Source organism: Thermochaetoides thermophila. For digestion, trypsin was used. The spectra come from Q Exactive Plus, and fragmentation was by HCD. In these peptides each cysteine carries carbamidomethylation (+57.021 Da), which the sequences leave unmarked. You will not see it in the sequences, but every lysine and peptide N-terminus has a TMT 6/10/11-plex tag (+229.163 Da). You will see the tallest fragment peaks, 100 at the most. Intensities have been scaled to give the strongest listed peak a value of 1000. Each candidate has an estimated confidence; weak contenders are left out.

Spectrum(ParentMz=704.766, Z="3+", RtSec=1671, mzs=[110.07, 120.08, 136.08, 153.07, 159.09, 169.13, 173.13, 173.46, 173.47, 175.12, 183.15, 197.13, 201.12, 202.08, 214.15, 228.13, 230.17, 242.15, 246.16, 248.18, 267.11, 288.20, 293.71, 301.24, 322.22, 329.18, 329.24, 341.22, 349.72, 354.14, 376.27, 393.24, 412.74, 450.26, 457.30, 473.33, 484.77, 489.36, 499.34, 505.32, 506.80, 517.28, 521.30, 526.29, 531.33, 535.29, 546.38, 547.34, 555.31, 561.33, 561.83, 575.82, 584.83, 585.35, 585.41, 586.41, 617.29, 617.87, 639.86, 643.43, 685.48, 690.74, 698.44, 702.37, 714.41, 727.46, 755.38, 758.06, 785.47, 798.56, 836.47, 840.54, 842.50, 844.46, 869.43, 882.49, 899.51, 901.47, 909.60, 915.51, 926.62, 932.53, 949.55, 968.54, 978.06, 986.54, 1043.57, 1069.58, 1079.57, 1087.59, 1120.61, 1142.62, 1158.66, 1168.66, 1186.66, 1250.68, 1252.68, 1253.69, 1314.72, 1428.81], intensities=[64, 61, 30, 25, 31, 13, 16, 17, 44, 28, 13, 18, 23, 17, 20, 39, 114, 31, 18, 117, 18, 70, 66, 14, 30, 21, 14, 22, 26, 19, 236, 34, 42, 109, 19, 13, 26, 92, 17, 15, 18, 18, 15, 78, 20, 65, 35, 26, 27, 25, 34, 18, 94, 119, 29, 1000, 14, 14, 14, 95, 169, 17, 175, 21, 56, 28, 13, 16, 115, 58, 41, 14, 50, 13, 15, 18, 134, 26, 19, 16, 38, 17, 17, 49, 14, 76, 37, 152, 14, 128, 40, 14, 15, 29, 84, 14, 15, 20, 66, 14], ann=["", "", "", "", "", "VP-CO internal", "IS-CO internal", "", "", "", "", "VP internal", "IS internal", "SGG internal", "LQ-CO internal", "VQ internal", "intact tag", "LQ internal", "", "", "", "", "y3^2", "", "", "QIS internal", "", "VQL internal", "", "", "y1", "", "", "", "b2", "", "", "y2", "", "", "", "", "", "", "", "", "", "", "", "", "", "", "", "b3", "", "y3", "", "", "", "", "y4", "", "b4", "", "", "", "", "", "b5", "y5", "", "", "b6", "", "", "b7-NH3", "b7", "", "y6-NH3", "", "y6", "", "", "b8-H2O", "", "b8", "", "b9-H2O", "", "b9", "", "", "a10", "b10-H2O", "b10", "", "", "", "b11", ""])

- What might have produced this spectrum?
  NLQISGGSTVQLVPLK (secure)

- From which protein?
  Endo-1,3(4)-beta-glucanase-like protein (CTHT_0047340, G0S9V7, Chaetomium thermophilum), residues 68 to 83.